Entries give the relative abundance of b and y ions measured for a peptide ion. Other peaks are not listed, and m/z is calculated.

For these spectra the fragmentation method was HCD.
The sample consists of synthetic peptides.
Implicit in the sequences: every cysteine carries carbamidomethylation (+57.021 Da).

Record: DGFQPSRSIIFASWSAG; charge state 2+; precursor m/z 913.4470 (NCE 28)
234.108 210 y3
320.124 160 b3
420.188 170 y4
448.183 180 b4
494.746 80 b9(2+)
507.220 80 y5
551.288 200 b10(2+)
624.822 340 b11(2+)
660.341 330 b12(2+)
703.857 170 b13(2+)
725.325 110 y7
840.412 90 b15(2+)
988.485 400 b9
1101.569 999 b10
1248.637 460 b11
1319.674 729 b12
1378.711 390 y13
1406.706 639 b13
1592.786 160 b14
1653.838 170 y15

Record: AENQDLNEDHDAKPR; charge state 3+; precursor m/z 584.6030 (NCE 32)
175.119 50 y1
201.087 599 b2
272.172 480 y2
315.130 110 b3
362.198 190 y6(2+)
400.267 80 y3
419.712 140 y7(2+)
471.304 320 y4
484.233 140 y8(2+)
541.255 500 y9(2+)
586.331 210 y5
597.797 659 y10(2+)
655.310 999 y11(2+)
719.339 230 y12(2+)
723.390 230 y6
776.361 949 y13(2+)
838.417 170 y7
967.459 130 y8
1081.502 200 y9
1194.586 50 y10
1309.613 70 y11

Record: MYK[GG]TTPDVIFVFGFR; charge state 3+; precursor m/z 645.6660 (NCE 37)
175.119 290 y1
322.187 80 y2
379.209 280 y3
526.277 799 y4
537.249 180 b3
625.346 549 y5
638.297 70 b4
739.344 110 b5
772.414 999 y6
885.498 250 y7
951.424 80 b7
984.567 40 y8
1050.492 70 b8

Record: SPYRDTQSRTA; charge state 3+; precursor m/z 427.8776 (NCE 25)
185.092 71 b2
360.669 48 b6(2+)
434.236 202 y4
467.739 95 y8(2+)
549.270 999 y9(2+)
562.294 83 y5
596.789 71 b10(2+)
597.797 630 y10(2+)
663.342 24 y6

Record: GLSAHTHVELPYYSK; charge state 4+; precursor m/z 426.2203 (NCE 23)
147.113 100 y1
171.113 80 b2
199.108 60 y3(2+)
234.145 200 y2
258.145 20 b3
311.491 20 b9(3+)
329.166 220 y5(2+)
352.677 20 b7(2+)
379.198 30 y9(3+)
385.708 10 y6(2+)
397.208 619 y3
402.212 50 b8(2+)
458.566 70 y11(3+)
466.733 539 b9(2+)
482.245 30 y12(3+)
511.256 599 y13(3+)
523.275 999 b10(2+)
548.951 20 y14(3+)
560.271 250 y4
568.293 10 y9(2+)
571.801 290 b11(2+)
618.817 20 y10(2+)
653.333 70 b12(2+)
657.324 210 y5
687.346 40 y11(2+)
704.347 30 b7
770.408 40 y6
899.451 20 y7
932.458 30 b9
1045.542 30 b10

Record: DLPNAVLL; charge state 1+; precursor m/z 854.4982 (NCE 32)
245.186 60 y2
440.214 150 b4
511.251 999 b5
610.320 569 b6
626.387 250 y6
723.404 120 b7